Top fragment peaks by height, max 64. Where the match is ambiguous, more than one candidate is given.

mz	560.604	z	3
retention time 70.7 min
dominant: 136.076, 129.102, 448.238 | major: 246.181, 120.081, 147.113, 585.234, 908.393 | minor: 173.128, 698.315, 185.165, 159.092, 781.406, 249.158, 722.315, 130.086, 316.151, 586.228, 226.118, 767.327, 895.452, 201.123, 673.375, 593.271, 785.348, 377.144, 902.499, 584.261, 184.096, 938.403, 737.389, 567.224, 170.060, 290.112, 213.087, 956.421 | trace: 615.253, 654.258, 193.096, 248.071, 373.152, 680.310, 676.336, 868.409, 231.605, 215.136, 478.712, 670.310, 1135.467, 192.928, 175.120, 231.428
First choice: C(pyrocam)TKPDLSNGYISDVK
P(correct): 70%
Annotated peaks: 129.10 [y1-H2O], 130.09 [y1-NH3], 136.08 [immonium Y], 147.11 [y1], 173.13 [internal LS-CO], 201.12 [internal LS], 213.09 [internal PD], 246.18 [y2], 316.15 [internal DLS], 373.15 [b3], 448.24 [y4], 478.71 [b9++], 567.22 [b5-H2O], 585.23 [b5], 680.31 [b6-H2O], 698.32 [b6], 767.33 [b7-H2O], 781.41 [y7], 785.35 [b7], 895.45 [y8], 938.40 [b9-H2O], 956.42 [b9]

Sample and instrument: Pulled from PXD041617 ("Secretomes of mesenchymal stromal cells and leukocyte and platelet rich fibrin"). The sample derives from Homo sapiens. The study compares the secreted proteome of human bone marrow mesenchymal stromal cells with that of leukocyte- and platelet-rich fibrin, an established growth-factor therapy, in the context of wound healing and regeneration. Conditioned media from three donors per group were analysed by label-free quantitative proteomics, with an additional pooled sample per group. Sample conditions: material: L-PRF conditioned medium; extract: conditioned medium, 3 kDa ultrafiltration. Digestion of the proteins employed trypsin. MS instrument: LTQ Orbitrap Elite | fragmentation: HCD.